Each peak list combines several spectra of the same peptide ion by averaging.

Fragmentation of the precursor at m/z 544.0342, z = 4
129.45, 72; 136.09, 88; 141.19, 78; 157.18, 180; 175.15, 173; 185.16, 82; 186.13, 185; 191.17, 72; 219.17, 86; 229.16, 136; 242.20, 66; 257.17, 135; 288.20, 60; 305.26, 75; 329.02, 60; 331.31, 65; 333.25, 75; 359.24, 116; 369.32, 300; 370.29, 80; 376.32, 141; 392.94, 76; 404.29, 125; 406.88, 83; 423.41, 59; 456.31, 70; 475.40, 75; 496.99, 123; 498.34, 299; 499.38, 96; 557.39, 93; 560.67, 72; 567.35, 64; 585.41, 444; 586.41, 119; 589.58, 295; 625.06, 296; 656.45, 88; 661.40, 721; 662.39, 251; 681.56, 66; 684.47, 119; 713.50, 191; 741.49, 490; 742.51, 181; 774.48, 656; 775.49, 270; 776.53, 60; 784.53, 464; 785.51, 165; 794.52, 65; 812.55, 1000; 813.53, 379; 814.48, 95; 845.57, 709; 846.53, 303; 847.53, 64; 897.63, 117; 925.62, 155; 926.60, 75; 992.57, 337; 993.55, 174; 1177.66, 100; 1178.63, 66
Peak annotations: 175.15 -> y1 +R, 369.32 -> y3 +GH, 185.16 -> y3 2+, 498.34 -> y4 +E, 661.40 -> y5 +Y, 331.31 -> y5 2+, 774.48 -> y6 +L, 845.57 -> y7 +A, 423.41 -> y7 2+, 992.57 -> y8 +F, 496.99 -> y8 2+, 1177.66 -> y11 +GGA, 589.58 -> y11 2+, 625.06 -> y12 2+ +A, 681.56 -> y13 2+ +L, 456.31 -> b4, 585.41 -> b5 +E, 684.47 -> b6 +V, 741.49 -> b7 +G, 812.55 -> b8 +A, 406.88 -> b8 2+, 925.62 -> b9 +L, 567.35 -> b5-H2O, 794.52 -> b8-H2O, 557.39 -> a5, 713.50 -> a7, 784.53 -> a8, 897.63 -> a9, 136.09 -> imm(Y), 370.29 -> y3 13C, 499.38 -> y4 13C, 586.41 -> b5 13C, 662.39 -> y5 13C, 742.51 -> b7 13C, 775.49 -> y6 13C, 813.53 -> b8 13C, 846.53 -> y7 13C, 926.60 -> b9 13C, 993.55 -> y8 13C, 1178.63 -> y11 13C
Sequence: ERLGEVGALAGGAFALYEGHR, probability 99%
PTMs: none | Formula: C96H149N29O29 | Share of listed intensity explained: 80%

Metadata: Species of origin: Zea mays. Fragmented by HCD. Fragment tolerance: 0.5 m/z.